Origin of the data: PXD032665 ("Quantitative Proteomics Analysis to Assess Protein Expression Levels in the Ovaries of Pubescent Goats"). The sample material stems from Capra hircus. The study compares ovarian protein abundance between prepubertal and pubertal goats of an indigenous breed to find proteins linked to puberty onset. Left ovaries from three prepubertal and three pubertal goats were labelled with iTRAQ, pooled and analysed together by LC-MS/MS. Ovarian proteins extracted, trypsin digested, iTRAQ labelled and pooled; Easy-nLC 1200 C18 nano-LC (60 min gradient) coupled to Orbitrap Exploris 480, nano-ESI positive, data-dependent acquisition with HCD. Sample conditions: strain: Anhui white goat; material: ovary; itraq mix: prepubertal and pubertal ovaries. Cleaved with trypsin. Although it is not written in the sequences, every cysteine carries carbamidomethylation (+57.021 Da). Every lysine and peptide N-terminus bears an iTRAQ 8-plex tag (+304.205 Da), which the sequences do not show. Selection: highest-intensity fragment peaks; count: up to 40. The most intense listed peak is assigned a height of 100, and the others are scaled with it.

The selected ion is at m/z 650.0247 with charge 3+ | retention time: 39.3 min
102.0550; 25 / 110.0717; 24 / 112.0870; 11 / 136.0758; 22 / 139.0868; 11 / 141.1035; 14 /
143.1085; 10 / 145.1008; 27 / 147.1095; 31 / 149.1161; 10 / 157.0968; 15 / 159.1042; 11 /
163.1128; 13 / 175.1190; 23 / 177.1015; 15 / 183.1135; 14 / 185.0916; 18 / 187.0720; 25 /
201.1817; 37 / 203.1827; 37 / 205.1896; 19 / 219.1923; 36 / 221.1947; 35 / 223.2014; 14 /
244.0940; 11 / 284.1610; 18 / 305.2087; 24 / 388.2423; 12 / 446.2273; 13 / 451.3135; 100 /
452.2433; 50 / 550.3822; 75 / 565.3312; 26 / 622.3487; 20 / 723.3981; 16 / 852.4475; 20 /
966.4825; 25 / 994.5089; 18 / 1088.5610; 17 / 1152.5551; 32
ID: M(+15.99)LGTEGGEGFVVK 0.99
Modified residues: oxidation on M1; Formula: C72[13C]14H142N20[15N]2O26S; Explained intensity: 43%; Bond coverage: 9 of 12; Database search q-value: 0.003; Residues whose order the peaks leave open: E8-G9, F10-V11
Peak identities:
* 451.3135 = y1
* 550.3822 = y2
* 452.2433 = b1
* 1152.5551 = b9
* 565.3312 = b2
* 966.4825 = b7
* 102.0550 = immonium E
* 305.2087 = intact tag
* 852.4475 = b5
* 622.3487 = b3
* 723.3981 = b4
* 244.0940 = internal-EGG